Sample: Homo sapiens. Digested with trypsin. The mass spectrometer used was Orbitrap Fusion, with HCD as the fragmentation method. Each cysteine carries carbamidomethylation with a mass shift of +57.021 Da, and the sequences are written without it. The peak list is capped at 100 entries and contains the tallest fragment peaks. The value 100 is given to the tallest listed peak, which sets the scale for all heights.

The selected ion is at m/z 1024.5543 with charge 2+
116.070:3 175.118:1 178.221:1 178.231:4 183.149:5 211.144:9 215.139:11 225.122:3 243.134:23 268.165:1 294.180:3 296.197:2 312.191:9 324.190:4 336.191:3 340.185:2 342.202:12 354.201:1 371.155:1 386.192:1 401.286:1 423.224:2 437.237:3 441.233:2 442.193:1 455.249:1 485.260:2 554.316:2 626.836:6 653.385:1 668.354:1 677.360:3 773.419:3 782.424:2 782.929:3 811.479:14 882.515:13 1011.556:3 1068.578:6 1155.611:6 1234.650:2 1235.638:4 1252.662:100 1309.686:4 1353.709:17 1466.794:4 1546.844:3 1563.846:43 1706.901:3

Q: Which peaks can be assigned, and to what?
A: y1 = 175.118 | internal PL-CO = 183.149 | internal PL = 211.144 | a2 = 215.139 | b2-H2O = 225.122 | b2 = 243.134 | internal PLT-H2O = 294.180 | internal PLT = 312.191 | b3-H2O = 324.190 | internal E(me)PL-H2O = 336.191 | internal VE(me)P = 340.185 | b3 = 342.202 | internal E(me)PL = 354.201 | internal PSGE = 371.155 | y3 = 401.286 | internal PSGEA = 442.193 | internal E(me)PLT = 455.249 | b4 = 485.260 | y12++ = 626.836 | y13-H2O++ = 668.354 | y13++ = 677.360 | y15-H2O++ = 773.419 | y15++ = 782.424 | y15++ isotope = 782.929 | y7 = 811.479 | y8 = 882.515 | y9 = 1011.556 | y10 = 1068.578 | y11 = 1155.611 | y12-H2O = 1234.650 | y12-NH3 = 1235.638 | y12 = 1252.662 | y13 = 1353.709 | y14 = 1466.794 | y15 = 1563.846 | y16 = 1706.901

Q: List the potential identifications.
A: ELVE(me)PLTPSGEAPNQALLR (prob. 90%)

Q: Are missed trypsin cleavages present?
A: Count: 0.

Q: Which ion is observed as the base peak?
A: The identity of the m/z 1252.662 peak is y12: the last 12 residues (PSGEAPNQALLR), charge 1+.